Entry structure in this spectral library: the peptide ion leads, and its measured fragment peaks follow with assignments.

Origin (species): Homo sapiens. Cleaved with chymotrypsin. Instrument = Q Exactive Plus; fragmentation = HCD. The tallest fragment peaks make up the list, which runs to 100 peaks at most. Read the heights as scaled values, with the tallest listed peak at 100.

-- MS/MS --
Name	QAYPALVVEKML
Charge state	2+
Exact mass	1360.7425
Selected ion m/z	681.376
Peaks
101.071 [9] (a1)
102.055 [7] (immonium E)
104.053 [23] (immonium M)
120.081 [11]
127.087 [4]
129.102 [96]
132.102 [8] (y1)
136.075 [100] (immonium Y)
141.102 [9] (internal PA-CO)
154.097 [12]
155.081 [28]
166.086 [7]
169.097 [28] (internal PA)
172.108 [48] (a2)
182.092 [41] (b2-H2O)
183.076 [12] (b2-NH3)
183.149 [17]
188.070 [5]
199.144 [5] (internal VV)
200.102 [79] (b2)
201.123 [6] (internal VE-CO)
211.144 [19]
213.160 [5] (internal LV)
215.121 [5]
229.118 [16] (internal VE)
240.134 [39] (internal EK-H2O)
258.144 [18] (internal EK)
261.123 [4] (internal YP)
263.142 [21] (y2)
282.180 [39] (internal PAL)
284.196 [4] (internal ALV)
300.133 [6]
302.150 [8]
318.144 [5]
328.184 [5] (internal VVE)
332.158 [6] (internal AYP)
340.186 [28]
345.154 [24] (b3-H2O)
346.138 [26] (b3-NH3)
353.253 [15]
357.213 [17] (internal VEK)
358.161 [6]
363.165 [91] (b3)
381.249 [44] (internal PALV)
389.184 [11] (internal EKM)
391.237 [32] (y3)
415.196 [4]
434.750 [4]
441.269 [5] (internal LVVE)
443.191 [24] (b4-NH3)
445.242 [4] (internal YPAL)
455.212 [15]
456.281 [7] (internal VVEK)
470.243 [7]
480.317 [28] (internal PALVV)
486.229 [5]
488.253 [12] (internal VEKM)
500.298 [21] (y9^2+)
502.270 [6] (y4-H2O)
510.292 [7]
513.243 [5] (b5-H2O)
514.228 [35] (b5-NH3)
520.279 [18] (y4)
540.299 [6]
544.310 [7]
568.295 [9]
569.315 [5]
581.360 [4]
581.826 [4] (y10^2+)
587.318 [10]
597.817 [9]
606.823 [10] (b11-H2O^2+)
609.359 [30] (internal PALVVE)
619.347 [31] (y5)
626.327 [15] (b6-H2O)
627.315 [16] (b6-NH3)
644.341 [5] (b6)
653.402 [22]
672.372 [14] (parent-H2O^2+)
700.403 [8] (y6-H2O)
718.416 [21] (y6)
725.396 [24] (b7-H2O)
726.388 [11]
737.455 [24]
743.405 [5] (b7)
771.436 [5]
772.421 [8]
817.423 [6]
824.467 [15] (b8-H2O)
831.498 [14] (y7)
850.488 [13]
868.493 [33]
900.517 [6]
902.536 [9] (y8)
953.504 [20] (b9-H2O)
981.581 [5] (y9-H2O)
999.587 [52] (y9)
1031.562 [7]
1081.602 [6] (b10-H2O)
1162.652 [12] (y10)
Estimated confidence: 0.99

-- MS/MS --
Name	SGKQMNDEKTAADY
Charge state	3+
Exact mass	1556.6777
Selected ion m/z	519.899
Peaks
101.071 [4] (immonium Q)
102.055 [4] (immonium E)
104.053 [5] (immonium M)
110.071 [5]
115.087 [3] (internal AA-CO)
117.066 [3] (a2)
119.049 [8]
123.044 [6]
129.066 [2]
129.102 [68]
136.075 [100] (immonium Y)
143.081 [2] (internal AA)
145.061 [4] (b2)
145.097 [7] (internal TA-CO)
147.044 [5]
155.117 [3]
156.076 [5]
165.054 [58]
173.092 [10] (internal TA)
182.081 [87] (y1)
186.123 [7] (internal GK)
187.071 [4] (internal AD)
199.107 [2]
216.065 [3]
222.124 [2]
228.632 [6]
230.077 [2] (internal ND)
233.092 [3]
237.087 [5]
240.134 [5]
244.128 [3] (internal TAA)
251.102 [12]
258.108 [2] (internal AAD)
261.086 [2]
262.070 [6]
273.155 [8] (b3)
279.097 [6] (y2-H2O)
297.107 [22] (y2)
299.061 [3]
300.061 [3]
359.154 [4] (internal TAAD)
372.224 [4] (internal KTAA)
381.165 [2] (b7^2+)
383.201 [6] (b4-H2O)
384.185 [3] (b4-NH3)
401.213 [16] (b4)
487.251 [8]
488.245 [2]
495.617 [5]
509.735 [2] (b9^2+)
513.602 [3]
513.935 [3]
515.234 [5] (b5-NH3)
529.237 [3]
532.252 [12] (b5)
533.734 [2]
542.241 [3]
545.254 [3]
551.251 [5] (b10-H2O^2+)
551.743 [3] (b10-NH3^2+)
557.752 [4]
560.256 [7] (b10^2+)
573.765 [2]
578.260 [4]
581.774 [2]
586.772 [4] (b11-H2O^2+)
587.266 [6] (b11-NH3^2+)
595.781 [4] (b11^2+)
598.284 [3]
608.779 [2]
616.294 [8]
622.286 [2] (b12-H2O^2+)
622.776 [3] (b12-NH3^2+)
629.268 [3] (b6-NH3)
631.295 [4] (b12^2+)
643.317 [2]
643.820 [3]
644.286 [3]
646.293 [3] (b6)
668.326 [6] (y6)
678.837 [5]
679.338 [10]
679.823 [3]
680.295 [4] (b13-NH3^2+)
688.807 [17] (b13^2+)
714.856 [3]
731.320 [4]
744.292 [4] (b7-NH3)
761.321 [7] (b7)
797.359 [2] (y7)
845.358 [4]
873.334 [3] (b8-NH3)
890.369 [7] (b8)
891.354 [2]
907.390 [5]
912.379 [2]
976.402 [4]
1018.462 [4] (b9)
1087.422 [3]
1104.473 [3]
Estimated confidence: 0.99

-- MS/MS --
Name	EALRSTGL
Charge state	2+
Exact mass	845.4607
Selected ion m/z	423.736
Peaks
101.071 [7]
102.055 [16] (a1)
104.053 [8]
105.066 [4]
110.071 [12]
112.087 [5] (immonium R-NH3)
113.071 [4]
115.087 [6]
119.049 [4]
120.081 [10]
125.071 [5]
127.086 [4]
129.066 [3]
129.102 [33]
131.081 [7]
132.102 [84] (y1)
136.075 [52]
143.081 [7]
143.118 [44]
153.066 [10]
155.081 [20]
159.077 [10]
160.075 [8]
161.091 [9]
165.054 [11]
171.076 [4]
171.113 [10] (y2-H2O)
173.092 [24] (a2)
178.053 [5]
181.060 [8]
182.081 [46]
183.076 [13] (b2-H2O)
188.070 [5]
189.087 [7]
189.123 [57] (y2)
197.103 [9]
197.128 [5]
198.087 [12]
201.087 [9] (b2)
201.124 [4]
209.056 [10]
210.025 [5]
216.098 [4]
225.098 [25]
226.082 [31]
226.634 [11] (b4-H2O^2+)
243.109 [20]
243.134 [4]
244.092 [3]
253.165 [6]
261.144 [4]
268.165 [4]
269.160 [5]
279.097 [6]
296.124 [8]
296.161 [4] (b3-H2O)
297.670 [3]
302.663 [26]
309.166 [5]
311.667 [5]
317.180 [5]
340.177 [4]
344.123 [54]
361.152 [3]
365.012 [4]
385.231 [12]
389.145 [13]
390.129 [8]
399.230 [4]
406.171 [65]
407.155 [7]
414.704 [3]
443.225 [4]
452.261 [39] (b4-H2O)
511.295 [9]
513.277 [4]
515.297 [4] (y5-H2O)
521.282 [9]
533.304 [29] (y5)
539.293 [13] (b5-H2O)
568.318 [4]
596.312 [14]
602.250 [5]
612.346 [34]
622.331 [11]
624.311 [6]
630.348 [8]
631.325 [5]
640.341 [40] (b6-H2O)
646.387 [42] (y6)
653.336 [19]
658.353 [7] (b6)
661.339 [4]
669.367 [23]
679.355 [6]
687.380 [7] (a7)
697.362 [100] (b7-H2O)
715.369 [15] (b7)
717.424 [12] (y7)
759.377 [9]
Estimated confidence: 0.99

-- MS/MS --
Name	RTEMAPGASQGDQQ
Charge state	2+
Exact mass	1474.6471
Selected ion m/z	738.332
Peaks
101.071 [8] (immonium Q)
110.071 [2]
112.087 [1] (immonium R-NH3)
127.050 [2]
129.066 [2] (y1-H2O)
129.102 [3]
130.050 [19] (y1-NH3)
133.061 [2]
147.076 [32] (y1)
147.088 [2]
173.056 [4] (internal GD)
190.083 [2]
198.087 [1] (internal SQ-H2O)
216.097 [5] (internal SQ)
223.072 [2]
226.081 [2]
226.118 [3] (internal APG)
240.098 [4]
241.082 [5]
244.092 [7] (internal DQ)
257.124 [14] (y2-H2O)
258.107 [19] (y2-NH3)
258.153 [2] (b2)
273.118 [2] (internal SQG)
275.134 [10] (y2)
283.104 [3]
284.087 [2]
295.141 [2]
301.113 [11] (internal QGD)
313.116 [2]
313.152 [2] (internal PGAS)
318.141 [2]
355.125 [2]
371.119 [2]
373.137 [5] (y3-NH3)
387.199 [9] (b3)
388.148 [3] (internal SQGD)
390.163 [4] (y3)
394.134 [2]
406.172 [1]
407.695 [2] (b8^2+)
412.146 [7]
423.197 [2]
429.172 [5] (y4-H2O)
430.155 [6] (y4-NH3)
441.209 [5] (internal PGASQ)
447.181 [7] (y4)
463.150 [2]
490.243 [3] (a4)
499.171 [2]
516.202 [4]
518.238 [19] (b4)
543.751 [3] (b11^2+)
544.250 [3] (b11^2+ isotope)
557.232 [3] (y5-H2O)
561.280 [31] (a5)
572.249 [2] (b5-NH3)
575.240 [4] (y5)
589.276 [100] (b5)
595.244 [2]
613.258 [17]
630.281 [3]
645.254 [2] (y6-NH3)
662.269 [6] (y6)
665.298 [2] (b13^2+)
681.833 [2]
684.293 [2]
686.324 [3] (b6)
720.326 [2]
720.837 [2]
729.349 [8]
741.313 [9]
743.353 [9] (b7)
786.391 [12] (a8)
812.333 [1]
814.386 [33] (b8)
852.338 [2]
853.339 [3]
869.368 [4] (y9-H2O)
870.360 [7] (y9-NH3)
873.418 [5] (a9)
883.407 [3] (b9-H2O)
887.221 [2]
887.383 [39] (y9)
901.416 [16] (b9)
918.436 [1]
958.416 [5] (y10)
1001.478 [11] (a10)
1011.458 [2] (b10-H2O)
1029.474 [22] (b10)
1031.465 [3]
1058.484 [2]
1086.492 [10] (b11)
1184.490 [3] (b12-NH3)
1201.526 [22] (b12)
1302.579 [2]
1312.551 [2] (b13-NH3)
1329.585 [12] (b13)
1330.587 [12] (b13 isotope)
1331.561 [4]
Estimated confidence: 0.99